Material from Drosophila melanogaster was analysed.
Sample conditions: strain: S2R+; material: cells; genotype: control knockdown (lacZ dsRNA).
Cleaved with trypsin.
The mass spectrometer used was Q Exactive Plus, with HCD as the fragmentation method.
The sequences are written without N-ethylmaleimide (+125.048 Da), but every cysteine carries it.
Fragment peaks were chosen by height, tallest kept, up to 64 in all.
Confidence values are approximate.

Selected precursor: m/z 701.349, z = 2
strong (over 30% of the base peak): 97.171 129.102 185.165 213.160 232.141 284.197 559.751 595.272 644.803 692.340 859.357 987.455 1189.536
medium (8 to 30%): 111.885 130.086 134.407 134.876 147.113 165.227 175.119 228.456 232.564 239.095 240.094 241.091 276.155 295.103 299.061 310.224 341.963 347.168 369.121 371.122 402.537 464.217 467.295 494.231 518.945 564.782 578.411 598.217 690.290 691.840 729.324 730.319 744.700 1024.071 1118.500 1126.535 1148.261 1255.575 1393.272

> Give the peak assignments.
- 147.113: y1 +K
- 276.155: y2 +E
- 464.217: y4 +GM
- 730.319: y6 +HE
- 859.357: y7 +E
- 987.455: y8 +K
- 494.231: y8++
- 1118.500: y9 +M
- 559.751: y9++
- 1189.536: y10 +A
- 595.272: y10++
- 644.803: y11++ +V
- 213.160: b2 +LV
- 284.197: b3 +A
- 1126.535: b10
- 1255.575: b11 +E
- 129.102: y1-H2O
- 130.086: y1-NH3
- 185.165: a2
- 692.340: prec-H2O++

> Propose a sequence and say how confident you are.
LVAMKEHEGMEK
Certainty: 0.99

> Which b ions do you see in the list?
b2, b3, b10 and b11.

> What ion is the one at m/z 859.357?
Ion y7 is the peak at m/z 859.357: the last 7 residues (EHEGMEK), charge 1+.

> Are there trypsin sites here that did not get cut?
1 found, after K5.